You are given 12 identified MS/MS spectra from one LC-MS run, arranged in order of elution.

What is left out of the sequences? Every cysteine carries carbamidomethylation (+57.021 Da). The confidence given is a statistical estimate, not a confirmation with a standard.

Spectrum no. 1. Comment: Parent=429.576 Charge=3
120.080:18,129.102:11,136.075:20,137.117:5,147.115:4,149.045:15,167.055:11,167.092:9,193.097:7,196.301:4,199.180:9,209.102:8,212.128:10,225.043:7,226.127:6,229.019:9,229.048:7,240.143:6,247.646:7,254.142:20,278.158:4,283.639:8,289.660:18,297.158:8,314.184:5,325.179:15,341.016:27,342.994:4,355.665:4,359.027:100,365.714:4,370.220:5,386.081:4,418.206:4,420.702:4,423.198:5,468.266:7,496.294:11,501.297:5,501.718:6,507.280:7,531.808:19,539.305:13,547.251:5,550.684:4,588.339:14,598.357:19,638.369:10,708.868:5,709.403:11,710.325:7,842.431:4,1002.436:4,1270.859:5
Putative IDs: {"RVNHAAVAVGHR": 0.99}
Fragment annotation:
  254.142 b4++
  289.660 b5++
  120.080 b2-NH3++
  325.179 b6++
  539.305 y5
  709.403 y7
  638.369 y6
  507.280 b4
  468.266 y4
  226.127 y4-NH3++
  370.220 b3
  365.714 b7-H2O++

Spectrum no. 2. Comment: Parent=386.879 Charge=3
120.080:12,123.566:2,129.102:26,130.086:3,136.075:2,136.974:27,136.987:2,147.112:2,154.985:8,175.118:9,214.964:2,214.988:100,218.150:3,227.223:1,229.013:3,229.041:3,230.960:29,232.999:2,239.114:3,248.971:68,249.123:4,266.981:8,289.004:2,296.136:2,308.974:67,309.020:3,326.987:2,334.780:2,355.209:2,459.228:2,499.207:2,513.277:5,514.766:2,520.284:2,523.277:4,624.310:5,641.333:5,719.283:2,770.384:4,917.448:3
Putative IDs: {"LKFEQGTHAK": 0.90}
Fragment annotation:
  129.102 y1-H2O
  120.080 F immonium
  641.333 y6
  624.310 y6-NH3
  513.277 y5
  523.277 y9++
  770.384 y7
  218.150 y2
  917.448 y8
  130.086 y1-NH3
  355.209 y3
  459.228 y8++
  514.766 y9-NH3++
  147.112 y1

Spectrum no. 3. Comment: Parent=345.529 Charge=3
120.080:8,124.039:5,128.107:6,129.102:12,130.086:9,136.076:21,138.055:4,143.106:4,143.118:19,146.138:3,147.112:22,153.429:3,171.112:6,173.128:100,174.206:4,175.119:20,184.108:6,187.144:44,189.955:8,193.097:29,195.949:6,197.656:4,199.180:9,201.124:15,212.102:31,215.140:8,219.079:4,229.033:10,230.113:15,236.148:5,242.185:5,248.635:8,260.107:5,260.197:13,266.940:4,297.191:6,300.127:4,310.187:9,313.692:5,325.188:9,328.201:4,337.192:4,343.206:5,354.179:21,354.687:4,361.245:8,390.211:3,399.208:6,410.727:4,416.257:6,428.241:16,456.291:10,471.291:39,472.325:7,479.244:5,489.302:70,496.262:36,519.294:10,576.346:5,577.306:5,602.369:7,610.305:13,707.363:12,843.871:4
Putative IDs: {"TILPNPHSR": 0.99}
Fragment annotation:
  187.144 a2
  496.262 y4
  354.179 y6++
  175.119 y1
  610.305 y5
  707.363 y6
  325.188 internal LPN
  215.140 b2
  248.635 y4++
  399.208 y3
  479.244 y4-NH3
  410.727 y7++

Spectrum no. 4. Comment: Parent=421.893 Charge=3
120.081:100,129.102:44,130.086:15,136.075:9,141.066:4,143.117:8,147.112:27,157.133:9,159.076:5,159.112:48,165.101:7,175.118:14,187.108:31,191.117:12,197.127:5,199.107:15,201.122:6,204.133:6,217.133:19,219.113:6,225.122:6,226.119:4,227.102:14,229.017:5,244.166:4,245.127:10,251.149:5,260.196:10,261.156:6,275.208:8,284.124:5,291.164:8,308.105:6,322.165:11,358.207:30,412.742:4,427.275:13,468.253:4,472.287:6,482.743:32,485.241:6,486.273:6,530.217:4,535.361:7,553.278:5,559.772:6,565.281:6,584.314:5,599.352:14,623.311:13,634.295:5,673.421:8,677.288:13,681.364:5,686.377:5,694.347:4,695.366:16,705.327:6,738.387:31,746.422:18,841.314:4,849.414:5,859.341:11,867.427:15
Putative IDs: {"SVLPEGPVGHSGK": 0.99}
Fragment annotation:
  159.112 a2
  129.102 y1-H2O
  482.743 y10++
  187.108 b2
  738.387 y8
  147.112 y1
  130.086 y1-NH3
  867.427 y9
  322.165 y10+++
  291.164 y3
  204.133 y2
  485.241 y5
  584.314 y6
  849.414 y9-H2O
  284.124 internal PEG
  681.364 y7

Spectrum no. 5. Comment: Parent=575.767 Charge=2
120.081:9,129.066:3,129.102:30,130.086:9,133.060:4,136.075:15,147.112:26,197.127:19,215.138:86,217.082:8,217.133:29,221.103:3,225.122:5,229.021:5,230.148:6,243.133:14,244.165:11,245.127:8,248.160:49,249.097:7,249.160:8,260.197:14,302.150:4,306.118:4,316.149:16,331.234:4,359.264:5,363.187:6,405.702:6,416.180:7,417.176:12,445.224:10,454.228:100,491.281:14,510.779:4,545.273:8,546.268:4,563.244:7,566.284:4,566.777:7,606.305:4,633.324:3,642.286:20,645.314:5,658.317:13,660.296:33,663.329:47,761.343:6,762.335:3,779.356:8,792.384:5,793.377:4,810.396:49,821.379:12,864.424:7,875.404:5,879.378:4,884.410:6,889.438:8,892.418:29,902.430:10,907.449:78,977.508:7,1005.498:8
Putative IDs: {"(-17.03)-QHGPDGQGFPK": 0.90}
Fragment annotation:
  129.102 y1-H2O
  147.112 y1
  244.165 y2
  902.430 y9
  130.086 y1-NH3
  120.081 F immonium
  249.097 b2
  306.118 b3
  221.103 a2
Looks chimeric with: ELPFGDKDTK, 2+, precursor 575.29. Ions: b2 243.133, y2 248.160, y3 363.187, y4 491.281, y5 606.305, y6 663.329, y7 810.396, y8 907.449

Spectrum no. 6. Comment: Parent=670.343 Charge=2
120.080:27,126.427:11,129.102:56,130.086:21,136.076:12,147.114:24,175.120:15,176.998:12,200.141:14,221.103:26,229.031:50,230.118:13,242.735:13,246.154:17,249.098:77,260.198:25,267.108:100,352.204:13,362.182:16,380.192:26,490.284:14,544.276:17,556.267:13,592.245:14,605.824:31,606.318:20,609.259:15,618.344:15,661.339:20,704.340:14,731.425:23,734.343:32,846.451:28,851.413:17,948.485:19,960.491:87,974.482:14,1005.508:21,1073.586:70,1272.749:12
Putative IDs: {"EHINDLQTELK": 0.99}
Fragment annotation:
  267.108 b2
  960.491 y8
  249.098 b2-H2O
  1073.586 y9
  129.102 y1-H2O
  605.824 y10++
  846.451 y7
  380.192 b3
  260.198 y2
  147.114 y1
  731.425 y6
  130.086 y1-NH3
  661.339 precursor-H2O++
  362.182 b3-H2O
  609.259 b5
  618.344 y5
  490.284 y4
  592.245 b5-NH3
  704.340 b6-H2O
  352.204 a3

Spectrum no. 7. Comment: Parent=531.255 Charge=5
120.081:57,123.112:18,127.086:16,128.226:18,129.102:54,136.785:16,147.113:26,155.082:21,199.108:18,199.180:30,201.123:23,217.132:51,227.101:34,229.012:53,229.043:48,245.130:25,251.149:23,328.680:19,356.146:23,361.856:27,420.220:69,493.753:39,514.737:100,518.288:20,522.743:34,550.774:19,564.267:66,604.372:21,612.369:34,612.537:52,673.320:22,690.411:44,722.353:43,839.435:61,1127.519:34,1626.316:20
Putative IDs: {"IHYNSHFEVPEESPFPSHAQATK": 0.90}
Fragment annotation:
  514.737 b8++
  420.220 y8++
  564.267 b9++
  839.435 y8
  120.081 F immonium
  129.102 y1-H2O
  493.753 y9++
  227.101 internal PE
  1127.519 b9
  361.856 y10+++
  147.113 y1
  251.149 b2
  356.146 internal PEE
  518.288 y5
  199.108 internal PE-CO

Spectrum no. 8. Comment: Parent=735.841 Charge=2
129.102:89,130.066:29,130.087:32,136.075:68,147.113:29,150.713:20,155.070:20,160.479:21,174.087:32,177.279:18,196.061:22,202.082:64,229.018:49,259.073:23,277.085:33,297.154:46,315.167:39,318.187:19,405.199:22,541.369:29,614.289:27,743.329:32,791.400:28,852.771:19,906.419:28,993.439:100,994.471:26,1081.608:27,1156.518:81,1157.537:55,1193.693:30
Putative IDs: {"NSLYSDCIIEEK": 0.99}
Fragment annotation:
  993.439 y8
  129.102 y1-H2O
  1156.518 y9
  136.075 Y immonium
  202.082 b2
  297.154 b3-H2O
  315.167 b3
  130.087 y1-NH3
  174.087 a2
  147.113 y1
  906.419 y7
  791.400 y6
  405.199 y3

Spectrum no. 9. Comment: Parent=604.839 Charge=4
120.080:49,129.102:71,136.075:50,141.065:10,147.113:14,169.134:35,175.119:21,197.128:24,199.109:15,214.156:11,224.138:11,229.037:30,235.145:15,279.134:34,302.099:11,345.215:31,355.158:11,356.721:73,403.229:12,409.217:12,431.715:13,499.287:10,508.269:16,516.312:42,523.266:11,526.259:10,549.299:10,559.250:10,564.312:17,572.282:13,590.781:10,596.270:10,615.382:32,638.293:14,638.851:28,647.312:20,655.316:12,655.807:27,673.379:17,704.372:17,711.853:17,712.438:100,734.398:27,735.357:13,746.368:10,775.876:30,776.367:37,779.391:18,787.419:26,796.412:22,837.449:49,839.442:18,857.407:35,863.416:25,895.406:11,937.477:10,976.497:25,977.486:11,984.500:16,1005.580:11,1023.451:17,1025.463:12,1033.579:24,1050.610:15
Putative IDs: {"VVRPQGAEPVKDMPSIPVLNAAK": 0.90}
Fragment annotation:
  712.438 y7
  356.721 y7++
  129.102 y1-H2O
  837.449 b8
  516.312 y5
  615.382 y6
  638.851 b12++
  787.419 b15-H2O++
  1033.579 b10
  796.412 b15++
  704.372 b13++
  147.113 y1
  403.229 y4
  1005.580 a10
  499.287 y5-NH3

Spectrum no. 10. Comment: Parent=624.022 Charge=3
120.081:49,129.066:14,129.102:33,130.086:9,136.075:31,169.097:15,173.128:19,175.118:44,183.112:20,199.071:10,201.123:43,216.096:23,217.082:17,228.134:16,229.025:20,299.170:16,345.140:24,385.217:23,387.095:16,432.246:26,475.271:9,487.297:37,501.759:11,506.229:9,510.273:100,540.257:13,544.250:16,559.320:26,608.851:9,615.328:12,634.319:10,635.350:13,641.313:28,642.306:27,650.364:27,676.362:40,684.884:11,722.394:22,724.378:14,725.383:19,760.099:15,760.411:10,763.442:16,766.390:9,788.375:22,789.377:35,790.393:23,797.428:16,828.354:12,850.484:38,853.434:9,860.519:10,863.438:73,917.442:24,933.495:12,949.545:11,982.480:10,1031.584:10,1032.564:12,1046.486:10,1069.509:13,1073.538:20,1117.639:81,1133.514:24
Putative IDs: {"INQGLQVPAVSLYPSRK": 0.99}
Fragment annotation:
  1117.639 y10
  850.484 b8
  487.297 y4
  129.102 y1-H2O
  136.075 Y immonium
  650.364 y5
  559.320 y10++
  763.442 y6
  228.134 b2
  299.170 internal QGL
  949.545 y8
  130.086 y1-NH3
  608.851 y11++
  475.271 y8++

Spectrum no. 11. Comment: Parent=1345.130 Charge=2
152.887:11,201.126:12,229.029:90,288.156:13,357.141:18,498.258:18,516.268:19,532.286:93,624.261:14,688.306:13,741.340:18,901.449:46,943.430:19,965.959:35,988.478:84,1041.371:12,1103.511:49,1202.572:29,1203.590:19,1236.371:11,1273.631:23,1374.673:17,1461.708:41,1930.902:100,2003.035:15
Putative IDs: {"TVSVEGDAPGSDLSTAVDSPGSQPPYR": 0.99}
Fragment annotation:
  1930.902 y19
  532.286 y4
  988.478 y9
  1103.511 y10
  901.449 y8
  1461.708 y14
  965.959 y19++
  1202.572 y11
  1273.631 y12
  516.268 b5
  741.340 b8-H2O
  498.258 b5-H2O
  357.141 internal PGSD
  1374.673 y13
  688.306 b7
  288.156 b3
  201.126 b2

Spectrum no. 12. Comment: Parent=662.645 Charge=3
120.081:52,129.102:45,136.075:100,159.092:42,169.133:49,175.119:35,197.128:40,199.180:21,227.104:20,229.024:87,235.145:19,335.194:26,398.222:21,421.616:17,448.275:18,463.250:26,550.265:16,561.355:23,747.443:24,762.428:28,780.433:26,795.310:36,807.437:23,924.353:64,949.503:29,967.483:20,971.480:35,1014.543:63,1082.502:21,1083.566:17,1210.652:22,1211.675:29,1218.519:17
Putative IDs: {"YRCEADELDSWLLSTK": 0.90}
Fragment annotation:
  136.075 Y immonium
  924.353 b7
  129.102 y1-H2O
  159.092 y3-H2O++
  795.310 b6
  949.503 y8
  335.194 y3
  747.443 y6
  561.355 y5
  448.275 y4

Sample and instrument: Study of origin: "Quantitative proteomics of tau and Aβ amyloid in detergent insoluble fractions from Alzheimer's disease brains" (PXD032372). Sampled organism(s): Homo sapiens. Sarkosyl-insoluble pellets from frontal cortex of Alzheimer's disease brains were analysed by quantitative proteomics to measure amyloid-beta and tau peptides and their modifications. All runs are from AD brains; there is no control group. Conditions of this sample: material: frontal cortex; clinical group: Alzheimer's disease. The peptides come from proteins digested with trypsin. Instrument: Orbitrap Eclipse, HCD.